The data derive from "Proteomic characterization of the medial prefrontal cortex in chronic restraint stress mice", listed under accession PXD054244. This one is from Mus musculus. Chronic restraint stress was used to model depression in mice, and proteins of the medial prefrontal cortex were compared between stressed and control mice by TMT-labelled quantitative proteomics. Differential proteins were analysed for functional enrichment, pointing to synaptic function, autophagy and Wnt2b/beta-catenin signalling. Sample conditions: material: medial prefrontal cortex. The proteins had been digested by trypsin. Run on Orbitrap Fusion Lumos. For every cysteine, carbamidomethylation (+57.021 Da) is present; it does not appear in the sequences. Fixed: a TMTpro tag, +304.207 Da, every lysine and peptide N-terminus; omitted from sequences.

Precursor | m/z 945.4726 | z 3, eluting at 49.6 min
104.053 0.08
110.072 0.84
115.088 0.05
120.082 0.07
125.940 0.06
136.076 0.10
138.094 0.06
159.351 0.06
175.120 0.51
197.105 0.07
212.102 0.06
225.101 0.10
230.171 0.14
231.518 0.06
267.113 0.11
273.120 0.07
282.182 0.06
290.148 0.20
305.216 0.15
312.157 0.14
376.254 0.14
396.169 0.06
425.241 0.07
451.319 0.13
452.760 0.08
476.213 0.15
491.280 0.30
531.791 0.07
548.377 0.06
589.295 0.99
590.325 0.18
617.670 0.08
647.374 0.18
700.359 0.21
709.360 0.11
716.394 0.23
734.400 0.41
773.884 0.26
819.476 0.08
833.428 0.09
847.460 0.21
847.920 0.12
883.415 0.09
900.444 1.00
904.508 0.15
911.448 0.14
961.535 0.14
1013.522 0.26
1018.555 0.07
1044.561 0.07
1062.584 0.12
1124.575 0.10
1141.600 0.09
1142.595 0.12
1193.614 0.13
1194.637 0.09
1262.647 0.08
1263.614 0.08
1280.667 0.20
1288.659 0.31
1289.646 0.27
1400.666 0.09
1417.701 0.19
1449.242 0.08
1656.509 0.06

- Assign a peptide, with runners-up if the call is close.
  ADVGSIGGTMSHEFQLPVDIGEDR
Estimated probability: 99%

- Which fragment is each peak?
  y8	900.444
y5	589.295
imm(H)	110.072
y1	175.120
b5	734.400
y11	1288.659
b2	491.280
y9	1013.522
b13^2	773.884
b5-H2O	716.394
b12-H2O^2	700.359
b11	1280.667
y2	290.148
b12	1417.701
b4	647.374
tag ion	305.216
y4	476.213
b7	904.508
int(PVD)	312.157
b15^2	911.448
b1	376.254
b8	961.535
b10	1193.614
y10+i	1142.595
b9	1062.584
b12^2	709.360
int(SH)	225.101
y10-NH3	1124.575
y8-NH3	883.415
y10	1141.600
y12-NH3	1400.666
b11-H2O	1262.647
imm(M)	104.053
imm(F)	120.082
y2-NH3	273.120
b9-H2O	1044.561
int(SH-CO)	197.105
int(LPVD)	425.241

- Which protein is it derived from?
  Probable proline--tRNA ligase, mitochondrial (Pars2, Q8CFI5), residues 246 to 269.

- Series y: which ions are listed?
  y1, y2, y4, y5, y8, y9, y10 and y11.

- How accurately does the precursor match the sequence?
  By calculation the m/z is 945.4698, which means an error of +2.9 ppm.